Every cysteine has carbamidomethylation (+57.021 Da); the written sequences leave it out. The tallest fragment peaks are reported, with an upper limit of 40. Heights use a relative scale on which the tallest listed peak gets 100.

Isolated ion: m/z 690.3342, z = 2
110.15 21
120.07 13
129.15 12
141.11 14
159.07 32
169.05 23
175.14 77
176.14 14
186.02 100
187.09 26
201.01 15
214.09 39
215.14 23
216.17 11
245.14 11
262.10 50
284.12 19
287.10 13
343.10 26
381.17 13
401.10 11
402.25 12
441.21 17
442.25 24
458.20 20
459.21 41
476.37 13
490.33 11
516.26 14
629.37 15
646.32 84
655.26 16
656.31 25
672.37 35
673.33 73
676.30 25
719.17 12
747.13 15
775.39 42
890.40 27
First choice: NVEFDVWLDSR
Estimated confidence: 0.99
Calculated mass: 1378.6517 Da
Share of listed intensity explained: 42%
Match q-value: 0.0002
Measured neutral mass: 1378.654 Da
Stretches of unproven order: N1-V2, F4-D5, W7-D9
Ions assigned: 120.07 imm. F | 159.07 imm. W | 175.14 y1 | 186.02 a2 | 214.09 b2 | 245.14 y2-NH3 | 262.10 y2 | 343.10 b3 | 490.33 y4 or b4 | 676.30 y5 | 775.39 y6 | 890.40 y7 or b7

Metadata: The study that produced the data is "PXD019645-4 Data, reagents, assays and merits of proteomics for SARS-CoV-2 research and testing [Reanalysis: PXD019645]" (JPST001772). Proteolytic enzyme: trypsin. Data were collected on Orbitrap Fusion Lumos. Expect fragment mass errors of up to 0.5 m/z.